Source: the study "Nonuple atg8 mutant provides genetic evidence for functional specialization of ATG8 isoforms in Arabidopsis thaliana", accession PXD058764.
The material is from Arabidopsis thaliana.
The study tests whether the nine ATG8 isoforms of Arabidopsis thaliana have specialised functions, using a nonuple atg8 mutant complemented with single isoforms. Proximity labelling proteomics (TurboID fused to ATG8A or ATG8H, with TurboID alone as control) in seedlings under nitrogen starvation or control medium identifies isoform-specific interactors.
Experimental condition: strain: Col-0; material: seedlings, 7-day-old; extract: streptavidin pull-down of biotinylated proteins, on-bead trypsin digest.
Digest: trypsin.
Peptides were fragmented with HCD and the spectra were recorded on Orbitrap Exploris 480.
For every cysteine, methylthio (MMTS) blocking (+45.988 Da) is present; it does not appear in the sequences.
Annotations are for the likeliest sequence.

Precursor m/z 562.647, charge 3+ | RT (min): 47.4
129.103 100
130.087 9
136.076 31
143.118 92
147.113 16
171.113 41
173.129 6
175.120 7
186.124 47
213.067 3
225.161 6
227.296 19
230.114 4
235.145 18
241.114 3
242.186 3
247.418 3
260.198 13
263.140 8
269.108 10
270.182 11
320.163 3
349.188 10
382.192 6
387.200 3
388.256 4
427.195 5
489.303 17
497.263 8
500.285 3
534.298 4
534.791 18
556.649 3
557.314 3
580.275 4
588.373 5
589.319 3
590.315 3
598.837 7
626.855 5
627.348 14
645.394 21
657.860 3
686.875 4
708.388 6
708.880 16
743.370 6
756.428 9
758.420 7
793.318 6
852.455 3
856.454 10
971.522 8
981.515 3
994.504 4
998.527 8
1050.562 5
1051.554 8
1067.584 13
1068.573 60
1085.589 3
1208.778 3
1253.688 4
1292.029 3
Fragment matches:
147.11,y1 +K
260.20,y2 +L
388.26,y3 +Q
489.30,y4 +T
588.37,y5 +V
645.39,y6 +G
971.52,y9 +TN(-nh3)Q
1068.57,y10 +P
534.79,y10(2+)
598.84,y11(2+) +K
1253.69,y12 +G
627.35,y12(2+)
708.88,y13(2+) +Y
758.42,y14(2+) +V
171.11,b2 +GI
270.18,b3 +V
129.10,y1-H2O
130.09,y1-NH3
756.43,y7-NH3
852.46,y8-H2O
1050.56,y10-H2O
1051.55,y10-NH3
590.32,b12-H2O(2+)
143.12,a2
242.19,a3
556.65,parent-H2O(3+)
186.12,internal GK
230.11,internal TQ
235.15,internal VY-CO
263.14,internal VY
320.16,internal VYG
349.19,internal YGK
580.28,internal PTN(-nh3)QGV
136.08,Imm-Y
Possible peptides:
1. GIVYGKPTN(-nh3)QGVTQLK (low)
2. GIVYGKPTNQ(-nh3)GVTQLK (very low)
Observed mass: 1684.919 Da